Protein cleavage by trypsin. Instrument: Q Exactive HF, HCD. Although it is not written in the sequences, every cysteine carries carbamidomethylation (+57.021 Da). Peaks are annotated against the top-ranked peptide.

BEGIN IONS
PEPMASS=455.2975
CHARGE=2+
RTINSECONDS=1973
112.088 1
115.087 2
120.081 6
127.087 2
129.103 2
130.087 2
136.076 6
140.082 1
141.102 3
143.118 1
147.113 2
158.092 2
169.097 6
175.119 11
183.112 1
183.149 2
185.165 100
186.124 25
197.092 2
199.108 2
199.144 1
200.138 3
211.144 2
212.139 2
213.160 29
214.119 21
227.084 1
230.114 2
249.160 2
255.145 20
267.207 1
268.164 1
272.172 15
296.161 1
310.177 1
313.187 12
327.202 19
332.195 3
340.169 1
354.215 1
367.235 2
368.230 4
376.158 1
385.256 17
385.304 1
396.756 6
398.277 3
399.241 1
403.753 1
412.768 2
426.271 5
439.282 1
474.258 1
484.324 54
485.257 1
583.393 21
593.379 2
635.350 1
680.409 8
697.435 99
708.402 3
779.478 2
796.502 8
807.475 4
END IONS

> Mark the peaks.
175.119 (y1 +R), 272.172 (y2 +P), 385.256 (y3 +L), 484.324 (y4 +V), 583.393 (y5 +V), 697.435 (y6 +N), 796.502 (y7 +V), 213.160 (b2 +LV), 327.202 (b3 +N), 426.271 (b4 +V), 158.092 (y1-NH3), 255.145 (y2-NH3), 368.230 (y3-NH3), 680.409 (y6-NH3), 779.478 (y7-NH3), 310.177 (b3-NH3), 185.165 (a2), 398.277 (a4), 183.149 (int LP-CO), 186.124 (int VN-CO), 199.144 (int VV), 211.144 (int LP), 214.119 (int VN), 313.187 (int VNV), 112.088 (Imm-R-NH3)

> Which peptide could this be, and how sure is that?
LVNVVLPR, 0.99

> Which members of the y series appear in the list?
y1, y2, y3, y4, y5, y6 and y7.

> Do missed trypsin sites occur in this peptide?
None were missed.

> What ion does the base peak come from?
Ion: a2. m/z: 185.165. Corresponds to the first 2 residues (LV), charge 1+, minus CO.

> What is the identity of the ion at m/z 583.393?
Identity of m/z 583.393: y5 - the last 5 residues (VVLPR), charge 1+.